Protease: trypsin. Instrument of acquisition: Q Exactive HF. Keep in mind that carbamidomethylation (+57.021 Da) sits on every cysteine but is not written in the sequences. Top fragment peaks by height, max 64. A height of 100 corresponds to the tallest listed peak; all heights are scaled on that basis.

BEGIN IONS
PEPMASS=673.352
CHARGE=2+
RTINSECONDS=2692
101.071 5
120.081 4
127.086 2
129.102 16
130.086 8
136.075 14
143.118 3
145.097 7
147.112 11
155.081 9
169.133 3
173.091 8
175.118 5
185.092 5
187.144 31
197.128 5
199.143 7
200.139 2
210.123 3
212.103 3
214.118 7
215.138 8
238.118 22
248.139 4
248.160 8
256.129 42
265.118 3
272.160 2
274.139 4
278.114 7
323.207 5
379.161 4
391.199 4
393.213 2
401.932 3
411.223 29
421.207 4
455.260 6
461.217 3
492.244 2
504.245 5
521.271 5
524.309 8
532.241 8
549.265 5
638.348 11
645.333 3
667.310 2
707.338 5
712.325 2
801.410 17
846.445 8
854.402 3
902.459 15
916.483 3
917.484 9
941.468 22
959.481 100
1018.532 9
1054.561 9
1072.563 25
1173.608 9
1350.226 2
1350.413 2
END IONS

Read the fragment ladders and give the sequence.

From precursor m/z 673.352 and charge 2+, the neutral mass comes to 1344.689 Da.

y series, read from the C-terminus, beginning at water plus a proton (19.018):
y1 147.112: +128.094 = K
y2 248.160: +101.048 = T
y3 411.223: +163.063 = Y
y4 524.309: +113.086 = L/I
y5 638.348: +114.039 = N
y6 801.410: +163.062 = Y
y7 902.459: +101.049 = T
y8 959.481: +57.022 = G
y9 1072.563: +113.082 = L/I
y10 1173.608: +101.045 = T
Gap from the last y ion to MH+: 172.09 = possibly A + T (order not shown)

Start at 1.007 (a proton) and follow the b series from the N-terminus:
b2 173.091: +172.084 = possibly A + T (order not shown)
b3 274.139: +101.048 = T

What the steps support is [172.084 Da]TLGTYNLYTK; they leave the rest open. Any L could be I.

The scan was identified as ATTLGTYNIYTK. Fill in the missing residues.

172.084 Da is AT, whose residues add up to 172.085.
Whole peptide: calculated 1344.693 Da, measured 1344.689.

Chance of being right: 99%
Peak labels: [(959.481, "y8"), (256.129, "b3-H2O"), (187.144, "int TL-CO"), (411.223, "y3"), (1072.563, "y9"), (941.468, "y8-H2O"), (801.410, "y6"), (129.102, "y1-H2O"), (902.459, "y7"), (136.075, "imm Y"), (147.112, "y1"), (638.348, "y5"), (1054.561, "y9-H2O"), (155.081, "b2-H2O"), (1173.608, "y10"), (248.160, "y2"), (215.138, "int TL"), (524.309, "y4"), (130.086, "y1-NH3"), (173.091, "b2"), (145.097, "a2"), (278.114, "int YN"), (197.128, "int TL-H2O"), (391.199, "int YNI"), (379.161, "int TYN"), (274.139, "b3"), (265.118, "int TY"), (492.244, "int TYNI"), (272.160, "int TLG"), (393.213, "y3-H2O")]